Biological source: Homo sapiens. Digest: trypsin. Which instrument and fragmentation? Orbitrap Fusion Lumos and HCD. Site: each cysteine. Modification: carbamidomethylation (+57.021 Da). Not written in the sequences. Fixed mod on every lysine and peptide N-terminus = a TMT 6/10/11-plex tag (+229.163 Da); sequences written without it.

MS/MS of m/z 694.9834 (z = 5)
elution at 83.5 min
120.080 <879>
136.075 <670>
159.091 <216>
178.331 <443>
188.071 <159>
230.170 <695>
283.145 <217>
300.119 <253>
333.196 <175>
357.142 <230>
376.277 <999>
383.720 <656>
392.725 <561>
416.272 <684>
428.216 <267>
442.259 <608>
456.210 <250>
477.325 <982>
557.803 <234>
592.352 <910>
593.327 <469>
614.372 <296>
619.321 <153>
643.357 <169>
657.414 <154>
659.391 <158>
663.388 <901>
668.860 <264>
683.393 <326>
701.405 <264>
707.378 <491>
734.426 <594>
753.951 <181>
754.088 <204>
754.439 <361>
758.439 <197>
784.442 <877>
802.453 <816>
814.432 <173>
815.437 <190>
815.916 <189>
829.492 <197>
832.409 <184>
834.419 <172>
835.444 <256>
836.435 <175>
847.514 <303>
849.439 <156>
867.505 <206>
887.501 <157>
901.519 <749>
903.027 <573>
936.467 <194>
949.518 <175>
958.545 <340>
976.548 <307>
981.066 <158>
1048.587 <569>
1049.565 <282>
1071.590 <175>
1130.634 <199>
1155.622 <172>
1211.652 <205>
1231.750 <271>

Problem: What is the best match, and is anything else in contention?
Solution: SVPTSTVFYPSDGVATEKAVELAAN(+0.98)TK - very strong, 99%

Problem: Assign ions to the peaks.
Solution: 120.080 [Imm-F]; 136.075 [Imm-Y]; 230.170 [tag ion]; 300.119 [internal PSD]; 357.142 [internal PSDG]; 376.277 [y1]; 416.272 [b2]; 456.210 [internal PSDGV]; 477.325 [y2]; 592.352 [y3]; 614.372 [b4]; 657.414 [internal EKAV]; 659.391 [internal ATEK]; 663.388 [y4]; 683.393 [b5-H2O]; 701.405 [b5]; 734.426 [y5]; 754.088 [y18^3+]; 784.442 [b6-H2O]; 802.453 [b6]; 847.514 [y6]; 867.505 [y12^2+]; 901.519 [b7]; 903.027 [y13^2+]; 958.545 [y7-H2O]; 976.548 [y7]; 981.066 [y15^2+]; 1048.587 [b8]; 1130.634 [y18^2+]; 1211.652 [b9]

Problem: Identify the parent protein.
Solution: Transketolase (TKT, P29401), residues 439 to 465.